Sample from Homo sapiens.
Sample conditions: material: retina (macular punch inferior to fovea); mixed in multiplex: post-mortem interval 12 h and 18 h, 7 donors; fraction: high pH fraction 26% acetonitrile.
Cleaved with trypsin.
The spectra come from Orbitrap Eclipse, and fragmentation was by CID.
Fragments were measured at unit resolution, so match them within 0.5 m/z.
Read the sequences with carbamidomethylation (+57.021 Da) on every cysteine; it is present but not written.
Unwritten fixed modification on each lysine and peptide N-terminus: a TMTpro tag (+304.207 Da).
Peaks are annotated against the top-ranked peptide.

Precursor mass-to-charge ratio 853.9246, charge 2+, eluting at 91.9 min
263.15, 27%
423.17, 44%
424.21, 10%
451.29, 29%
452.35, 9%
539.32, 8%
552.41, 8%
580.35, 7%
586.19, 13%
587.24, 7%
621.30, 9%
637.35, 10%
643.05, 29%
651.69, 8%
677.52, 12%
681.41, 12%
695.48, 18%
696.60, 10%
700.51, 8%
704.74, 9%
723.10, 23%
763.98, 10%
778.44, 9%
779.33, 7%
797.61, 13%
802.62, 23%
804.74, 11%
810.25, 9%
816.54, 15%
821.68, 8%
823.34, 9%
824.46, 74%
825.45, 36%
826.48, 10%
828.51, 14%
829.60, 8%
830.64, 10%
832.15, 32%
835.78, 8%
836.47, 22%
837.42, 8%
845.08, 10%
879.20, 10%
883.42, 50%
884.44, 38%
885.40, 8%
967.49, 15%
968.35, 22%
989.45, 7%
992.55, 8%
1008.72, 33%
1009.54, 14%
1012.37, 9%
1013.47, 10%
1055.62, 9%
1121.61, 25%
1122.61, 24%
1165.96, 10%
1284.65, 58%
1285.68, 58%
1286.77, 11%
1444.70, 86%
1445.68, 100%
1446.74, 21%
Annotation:
- y2, 263.15
- y3, 423.17
- y3 isotope, 424.21
- y4, 586.19
- b3-H2O, 677.52
- b3, 695.48
- b3 isotope, 696.60
- b4, 824.46
- b4 isotope, 825.45
- precursor-H2O++, 845.08
- y7, 883.42
- b6, 1008.72
- b6 isotope, 1009.54
- y8, 1012.37
- b7, 1121.61
- b8, 1284.65
- b8 isotope, 1285.68
- b9, 1444.70
Assignment: YNIEPSLYCPF (prob. 99%)
Elemental formula: C74[13C]7H116N14[15N]2O22S
Monoisotopic mass: 1705.8346 Da
Precursor mass error: +0.0 ppm
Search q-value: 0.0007
Taxon: Homo sapiens
Measured neutral mass: 1705.835 Da
Order taken from the database: Y1-I3, P5-S6, P10-F11